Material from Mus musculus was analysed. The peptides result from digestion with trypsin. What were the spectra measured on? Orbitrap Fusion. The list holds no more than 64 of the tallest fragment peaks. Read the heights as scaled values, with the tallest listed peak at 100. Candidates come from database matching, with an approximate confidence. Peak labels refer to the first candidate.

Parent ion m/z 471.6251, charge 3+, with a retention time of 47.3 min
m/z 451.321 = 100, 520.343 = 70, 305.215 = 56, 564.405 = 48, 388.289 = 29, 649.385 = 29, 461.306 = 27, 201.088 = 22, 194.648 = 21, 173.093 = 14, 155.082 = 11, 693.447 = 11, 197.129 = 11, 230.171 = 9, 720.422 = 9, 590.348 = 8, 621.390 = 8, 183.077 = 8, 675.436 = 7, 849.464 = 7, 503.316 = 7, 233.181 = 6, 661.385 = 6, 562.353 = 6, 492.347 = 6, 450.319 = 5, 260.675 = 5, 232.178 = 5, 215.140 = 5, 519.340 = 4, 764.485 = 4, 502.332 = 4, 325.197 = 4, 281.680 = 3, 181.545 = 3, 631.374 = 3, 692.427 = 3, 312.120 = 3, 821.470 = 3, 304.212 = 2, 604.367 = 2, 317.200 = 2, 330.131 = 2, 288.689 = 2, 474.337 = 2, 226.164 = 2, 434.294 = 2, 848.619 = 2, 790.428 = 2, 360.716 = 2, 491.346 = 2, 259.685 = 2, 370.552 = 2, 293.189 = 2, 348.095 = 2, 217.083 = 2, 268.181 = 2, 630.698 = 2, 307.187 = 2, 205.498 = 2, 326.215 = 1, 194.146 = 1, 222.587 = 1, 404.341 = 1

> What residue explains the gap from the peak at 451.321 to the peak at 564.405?
The spacing comes out at 113.084. That corresponds to leucine or isoleucine (L/I), residue mass 113.084.

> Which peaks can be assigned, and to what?
y1	451.32
y1^2	226.16
y2	564.41
y3	693.45
y4	764.49
b2	520.34
b2^2	260.68
b3	649.39
b3^2	325.20
b4	720.42
b4^2	360.72
b5	849.46
y1-NH3	434.29
y3-H2O	675.44
b2-H2O	502.33
b2-NH3	503.32
b3-H2O	631.37
a2	492.35
a3	621.39
a4	692.43
a5	821.47
EA-CO internal	173.09
EA-H2O internal	183.08
EA internal	201.09
EAE-H2O internal	312.12
EAE internal	330.13
K(tmtpro)E internal	562.35
cleaved tag	305.22

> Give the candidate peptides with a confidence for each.
SK(tmtpro)EAEIK(tmtpro), highly likely, 95%

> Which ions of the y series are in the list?
y1, y2, y3 and y4.